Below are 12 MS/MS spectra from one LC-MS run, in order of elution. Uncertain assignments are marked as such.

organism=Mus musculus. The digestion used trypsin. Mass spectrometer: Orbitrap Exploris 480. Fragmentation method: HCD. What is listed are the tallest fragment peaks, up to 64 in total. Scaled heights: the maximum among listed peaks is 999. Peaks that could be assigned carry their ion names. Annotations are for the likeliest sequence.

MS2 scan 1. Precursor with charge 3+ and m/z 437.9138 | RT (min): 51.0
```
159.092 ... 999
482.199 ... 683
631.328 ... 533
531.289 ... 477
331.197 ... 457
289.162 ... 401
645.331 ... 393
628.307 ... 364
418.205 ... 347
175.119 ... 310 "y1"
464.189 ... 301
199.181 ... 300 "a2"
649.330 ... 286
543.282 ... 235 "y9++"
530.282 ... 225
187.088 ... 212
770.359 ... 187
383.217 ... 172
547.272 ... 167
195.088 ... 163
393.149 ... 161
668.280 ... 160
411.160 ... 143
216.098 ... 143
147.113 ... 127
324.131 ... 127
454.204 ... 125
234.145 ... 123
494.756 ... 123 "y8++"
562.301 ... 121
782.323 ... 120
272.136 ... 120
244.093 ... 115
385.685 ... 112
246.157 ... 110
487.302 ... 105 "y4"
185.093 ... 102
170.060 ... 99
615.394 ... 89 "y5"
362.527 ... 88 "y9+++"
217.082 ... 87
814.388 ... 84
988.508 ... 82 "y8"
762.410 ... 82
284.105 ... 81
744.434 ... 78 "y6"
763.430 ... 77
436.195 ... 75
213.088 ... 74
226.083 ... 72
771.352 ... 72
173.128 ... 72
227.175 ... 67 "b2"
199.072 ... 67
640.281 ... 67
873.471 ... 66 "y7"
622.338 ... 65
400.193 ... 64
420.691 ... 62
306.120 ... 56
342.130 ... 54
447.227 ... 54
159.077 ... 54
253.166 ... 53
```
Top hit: LIPDEEKAQLR (probable)
PTMs: none
Order taken from the database: A8-L10
Further peaks fit a co-eluting peptide: HGESAWNLENR [z=3] - b2 195.088, y2 289.162, b3 324.131, b4 411.160, y3 418.205, b5 482.199, y4 531.289, y5 645.331, b6 668.280, b7 782.323

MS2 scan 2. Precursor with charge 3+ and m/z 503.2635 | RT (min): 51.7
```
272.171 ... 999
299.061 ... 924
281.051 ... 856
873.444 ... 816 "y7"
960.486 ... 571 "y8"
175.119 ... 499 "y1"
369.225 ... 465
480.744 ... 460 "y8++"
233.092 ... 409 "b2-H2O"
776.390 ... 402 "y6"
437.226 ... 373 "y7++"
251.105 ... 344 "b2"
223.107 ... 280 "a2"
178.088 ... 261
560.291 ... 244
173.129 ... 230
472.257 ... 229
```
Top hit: YSALLSPSEQEKR (probable)
PTMs: none
Order taken from the database: Y1-S2, A3-L5, S8-K12

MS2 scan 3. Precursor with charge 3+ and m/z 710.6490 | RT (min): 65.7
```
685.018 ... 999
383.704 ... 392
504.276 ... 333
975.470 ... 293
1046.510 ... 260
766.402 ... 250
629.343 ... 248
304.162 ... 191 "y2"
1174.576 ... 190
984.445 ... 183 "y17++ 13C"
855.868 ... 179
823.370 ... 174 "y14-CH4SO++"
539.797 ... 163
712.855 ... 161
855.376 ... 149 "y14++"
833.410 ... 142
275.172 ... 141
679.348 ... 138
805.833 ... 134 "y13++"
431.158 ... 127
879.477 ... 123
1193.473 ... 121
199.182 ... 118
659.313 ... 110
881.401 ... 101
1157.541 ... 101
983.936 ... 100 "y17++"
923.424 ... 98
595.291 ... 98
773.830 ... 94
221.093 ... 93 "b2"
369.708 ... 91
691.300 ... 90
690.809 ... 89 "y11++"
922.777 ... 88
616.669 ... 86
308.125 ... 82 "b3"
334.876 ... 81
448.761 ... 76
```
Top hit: YGSIVDDERLSAEEM(+15.99)DER (probable)
PTMs: oxidation on M15
Order taken from the database: E8-D16, E17-R18

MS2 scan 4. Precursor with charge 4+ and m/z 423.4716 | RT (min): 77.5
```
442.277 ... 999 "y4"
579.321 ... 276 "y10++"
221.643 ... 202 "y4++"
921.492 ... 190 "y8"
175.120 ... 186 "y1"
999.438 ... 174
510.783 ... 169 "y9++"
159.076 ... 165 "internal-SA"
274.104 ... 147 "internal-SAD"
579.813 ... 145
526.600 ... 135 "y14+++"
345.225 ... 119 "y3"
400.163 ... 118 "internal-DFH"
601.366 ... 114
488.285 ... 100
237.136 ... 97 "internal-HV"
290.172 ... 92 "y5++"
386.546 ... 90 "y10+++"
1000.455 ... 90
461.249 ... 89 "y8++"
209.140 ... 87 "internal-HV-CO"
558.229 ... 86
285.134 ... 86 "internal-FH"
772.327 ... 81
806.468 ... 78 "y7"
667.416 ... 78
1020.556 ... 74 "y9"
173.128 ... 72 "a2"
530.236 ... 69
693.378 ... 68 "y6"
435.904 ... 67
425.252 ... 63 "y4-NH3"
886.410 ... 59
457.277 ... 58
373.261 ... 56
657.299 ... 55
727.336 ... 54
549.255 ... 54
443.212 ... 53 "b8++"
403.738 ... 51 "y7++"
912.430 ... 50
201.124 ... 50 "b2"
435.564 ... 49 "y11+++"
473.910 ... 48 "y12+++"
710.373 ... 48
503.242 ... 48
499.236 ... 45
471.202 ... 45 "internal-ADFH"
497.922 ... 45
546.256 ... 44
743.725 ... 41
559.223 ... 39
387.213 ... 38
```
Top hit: ISADFHVDLNHPAVR (confident)
PTMs: none
Order taken from the database: A13-V14

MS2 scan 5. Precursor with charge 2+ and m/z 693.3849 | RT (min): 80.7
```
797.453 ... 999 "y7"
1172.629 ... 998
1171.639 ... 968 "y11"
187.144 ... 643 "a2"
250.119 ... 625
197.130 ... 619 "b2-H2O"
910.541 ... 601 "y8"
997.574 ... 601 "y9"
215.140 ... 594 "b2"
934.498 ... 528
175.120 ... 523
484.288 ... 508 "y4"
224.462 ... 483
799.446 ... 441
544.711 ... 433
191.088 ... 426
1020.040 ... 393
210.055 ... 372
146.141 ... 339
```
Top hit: LTSSSIEALSHLK (probable)
PTMs: none
Order taken from the database: L1-T2, E7-L9, S10-K13

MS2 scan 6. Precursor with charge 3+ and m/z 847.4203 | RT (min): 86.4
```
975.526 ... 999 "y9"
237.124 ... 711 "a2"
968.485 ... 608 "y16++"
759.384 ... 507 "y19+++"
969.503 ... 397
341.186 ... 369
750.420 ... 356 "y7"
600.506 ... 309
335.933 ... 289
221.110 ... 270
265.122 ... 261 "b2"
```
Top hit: TYPKDPYQEEKWPQGFGQLTK (possible)

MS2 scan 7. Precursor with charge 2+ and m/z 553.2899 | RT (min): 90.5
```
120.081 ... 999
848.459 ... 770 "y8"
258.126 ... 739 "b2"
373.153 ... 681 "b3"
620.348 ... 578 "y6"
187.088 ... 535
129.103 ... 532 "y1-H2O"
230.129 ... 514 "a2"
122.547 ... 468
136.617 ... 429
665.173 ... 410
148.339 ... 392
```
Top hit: AWDIAVATMK (probable)
PTMs: none
Order taken from the database: A1-W2, A5-K10

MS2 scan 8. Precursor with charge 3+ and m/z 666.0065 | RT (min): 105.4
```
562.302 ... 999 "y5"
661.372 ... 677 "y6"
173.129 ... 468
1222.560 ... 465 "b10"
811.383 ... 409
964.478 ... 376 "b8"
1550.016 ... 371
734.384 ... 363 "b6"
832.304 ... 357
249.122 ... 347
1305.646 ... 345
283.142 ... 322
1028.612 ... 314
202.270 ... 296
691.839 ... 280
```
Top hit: FRSETITEEELVGLMNK (probable)
PTMs: none
Order taken from the database: F1-I6, T7-E8, G13-K17

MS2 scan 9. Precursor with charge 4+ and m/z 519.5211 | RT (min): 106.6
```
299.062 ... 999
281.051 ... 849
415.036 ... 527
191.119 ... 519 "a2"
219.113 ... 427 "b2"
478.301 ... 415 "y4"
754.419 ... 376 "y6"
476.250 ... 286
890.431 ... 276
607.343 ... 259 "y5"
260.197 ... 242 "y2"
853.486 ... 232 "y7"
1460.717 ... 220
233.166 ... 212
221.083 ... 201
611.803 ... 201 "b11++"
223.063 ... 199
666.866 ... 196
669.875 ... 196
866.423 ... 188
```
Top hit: AFLSTHPHTETVFEAFLK (probable)
PTMs: none
Order taken from the database: A1-F2, L3-T11, A15-F16, L17-K18

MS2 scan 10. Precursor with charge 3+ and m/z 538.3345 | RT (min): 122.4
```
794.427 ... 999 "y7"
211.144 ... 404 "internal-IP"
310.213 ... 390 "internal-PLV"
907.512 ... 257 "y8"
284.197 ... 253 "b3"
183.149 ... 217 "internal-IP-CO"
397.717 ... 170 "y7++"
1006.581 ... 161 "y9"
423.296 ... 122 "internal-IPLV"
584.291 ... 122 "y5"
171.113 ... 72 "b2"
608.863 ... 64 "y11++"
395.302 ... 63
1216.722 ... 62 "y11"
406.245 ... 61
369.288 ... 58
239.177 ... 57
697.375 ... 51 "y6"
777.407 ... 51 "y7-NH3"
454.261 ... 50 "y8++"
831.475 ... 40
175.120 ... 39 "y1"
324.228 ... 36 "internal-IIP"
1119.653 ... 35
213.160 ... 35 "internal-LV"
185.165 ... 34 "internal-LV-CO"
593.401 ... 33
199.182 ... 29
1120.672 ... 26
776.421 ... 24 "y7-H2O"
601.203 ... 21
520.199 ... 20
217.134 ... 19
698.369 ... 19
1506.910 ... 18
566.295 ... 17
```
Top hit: LGIIPLVLPLGSHQR (confident)
PTMs: none
Order taken from the database: L1-G2, P5-L6, G11-Q14

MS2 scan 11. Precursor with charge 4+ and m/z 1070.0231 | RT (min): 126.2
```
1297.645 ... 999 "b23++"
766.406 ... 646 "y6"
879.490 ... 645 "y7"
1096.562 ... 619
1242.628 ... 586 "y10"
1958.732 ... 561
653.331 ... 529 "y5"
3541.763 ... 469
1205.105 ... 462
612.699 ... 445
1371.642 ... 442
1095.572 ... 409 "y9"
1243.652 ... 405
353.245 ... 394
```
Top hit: ALSQLAEVEEKIDQLHQEQAFADFYMFSELLSDYIR (possible)

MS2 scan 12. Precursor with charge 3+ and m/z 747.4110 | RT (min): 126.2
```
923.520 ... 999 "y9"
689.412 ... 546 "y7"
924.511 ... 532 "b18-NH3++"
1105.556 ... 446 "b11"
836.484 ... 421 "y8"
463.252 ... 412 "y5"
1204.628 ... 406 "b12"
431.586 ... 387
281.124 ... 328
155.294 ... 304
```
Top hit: FESGDVKATVAVLSFILSSAAK (probable)
PTMs: none
Order taken from the database: F1-A11, S18-K22